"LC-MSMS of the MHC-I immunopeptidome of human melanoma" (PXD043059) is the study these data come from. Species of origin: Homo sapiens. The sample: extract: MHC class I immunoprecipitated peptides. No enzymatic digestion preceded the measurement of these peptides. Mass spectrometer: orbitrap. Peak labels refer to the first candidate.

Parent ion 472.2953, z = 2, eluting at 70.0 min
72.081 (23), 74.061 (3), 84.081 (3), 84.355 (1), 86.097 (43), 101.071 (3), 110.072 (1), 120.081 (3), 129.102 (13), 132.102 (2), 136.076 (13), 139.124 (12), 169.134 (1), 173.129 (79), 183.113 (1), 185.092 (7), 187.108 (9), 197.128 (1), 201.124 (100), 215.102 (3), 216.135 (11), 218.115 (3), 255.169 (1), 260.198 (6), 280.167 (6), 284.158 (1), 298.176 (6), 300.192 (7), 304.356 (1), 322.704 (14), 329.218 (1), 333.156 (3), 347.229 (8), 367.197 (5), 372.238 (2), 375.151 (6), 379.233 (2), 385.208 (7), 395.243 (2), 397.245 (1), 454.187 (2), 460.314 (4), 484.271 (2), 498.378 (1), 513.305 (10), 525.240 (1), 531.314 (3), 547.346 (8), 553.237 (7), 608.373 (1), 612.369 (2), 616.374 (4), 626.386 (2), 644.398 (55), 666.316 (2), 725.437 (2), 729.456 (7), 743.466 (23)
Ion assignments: 132.10 y1+ +L, 260.20 y2+ +K, 347.23 y3+ +S, 460.31 y4+ +I, 547.35 y5+ +S, 644.40 y6+ +P, 322.70 y6++, 743.47 y7+ +V, 372.24 y7++, 201.12 b2+ +TV, 300.19 b3+ +V, 397.25 b4+ +P, 329.22 y3-H2O+, 626.39 y6-H2O+, 183.11 b2-H2O+, 379.23 b4-H2O+, 74.06 a1+, 173.13 a2+, 169.13 internal VP-CO, 185.09 internal PS, 197.13 internal VP, 216.14 internal SK, 280.17 internal PSI-H2O, 298.18 internal PSI, 385.21 internal PSIS, 513.31 internal PSISK, 72.08 immonium V, 84.08 immonium K-NH3, 86.10 immonium L/I
Best match: TVVPSISKL [99%]
PTMs: none; Calculated mass: 942.5750 Da; Matched intensity: 79%; Species: Homo sapiens